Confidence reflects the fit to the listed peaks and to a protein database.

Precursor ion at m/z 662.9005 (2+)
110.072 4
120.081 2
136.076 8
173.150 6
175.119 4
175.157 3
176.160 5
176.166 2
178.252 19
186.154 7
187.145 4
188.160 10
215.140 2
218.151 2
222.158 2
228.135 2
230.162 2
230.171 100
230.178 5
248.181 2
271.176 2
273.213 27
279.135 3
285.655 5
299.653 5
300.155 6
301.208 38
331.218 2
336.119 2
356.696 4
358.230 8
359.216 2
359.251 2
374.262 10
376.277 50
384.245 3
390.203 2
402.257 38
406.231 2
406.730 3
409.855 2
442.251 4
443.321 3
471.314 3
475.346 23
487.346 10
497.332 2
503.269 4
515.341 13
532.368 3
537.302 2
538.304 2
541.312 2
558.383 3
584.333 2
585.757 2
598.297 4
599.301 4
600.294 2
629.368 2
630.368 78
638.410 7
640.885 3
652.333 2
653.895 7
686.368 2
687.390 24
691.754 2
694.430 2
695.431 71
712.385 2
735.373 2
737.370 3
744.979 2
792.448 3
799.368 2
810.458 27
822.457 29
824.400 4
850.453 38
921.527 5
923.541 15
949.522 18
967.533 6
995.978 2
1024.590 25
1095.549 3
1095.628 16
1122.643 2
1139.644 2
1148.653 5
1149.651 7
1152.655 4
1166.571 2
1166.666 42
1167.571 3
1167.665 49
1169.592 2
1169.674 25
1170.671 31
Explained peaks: 376.277 (y1 +K[TMT6plex]); 475.346 (y2 +V); 638.410 (y3 +Y); 695.431 (y4 +G); 810.458 (y5 +D); 923.541 (y6 +I); 1024.590 (y7 +T); 301.208 (b1 +[TMT6plex]-A); 402.257 (b2 +T); 515.341 (b3 +I); 630.368 (b4 +D); 687.390 (b5 +G); 850.453 (b6 +Y); 949.522 (b7 +V); 359.251 (y1-NH3); 792.448 (y5-H2O); 384.245 (b2-H2O); 497.332 (b3-H2O); 273.213 (a1); 374.262 (a2); 487.346 (a3); 822.457 (a6); 921.527 (a7); 653.895 (precursor-H2O(2+)); 187.145 (internal TI-CO); 215.140 (internal TI); 336.119 (internal DGY); 136.076 (imm Y); 230.171 (whole tag)
Proposed peptides:
  [TMT6plex]-ATIDGYVK[TMT6plex] | almost certain
Elemental formula: C55[13C]8H103N11[15N]2O17
Theoretical neutral mass: 1323.7804 Da
Mass error: +4.6 ppm
Matched intensity: 63%
Bond coverage: 7 of 7
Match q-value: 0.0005
Measured neutral mass: 1323.786 Da
Specificity: one end was not made by the enzyme
Stretches of unproven order: none

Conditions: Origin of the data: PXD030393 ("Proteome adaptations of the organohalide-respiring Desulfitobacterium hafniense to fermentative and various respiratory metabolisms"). The sample under study is from Desulfitobacterium hafniense DCB-2. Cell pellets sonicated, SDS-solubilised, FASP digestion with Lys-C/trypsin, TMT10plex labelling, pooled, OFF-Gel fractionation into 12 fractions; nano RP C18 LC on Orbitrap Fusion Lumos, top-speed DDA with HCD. Conditions of this sample: strain: DCB-2; material: cells; extract: OFF-Gel peptide fraction; fraction: 03. Protease used: trypsin. MS instrument: Orbitrap Fusion Lumos | fragmentation: HCD.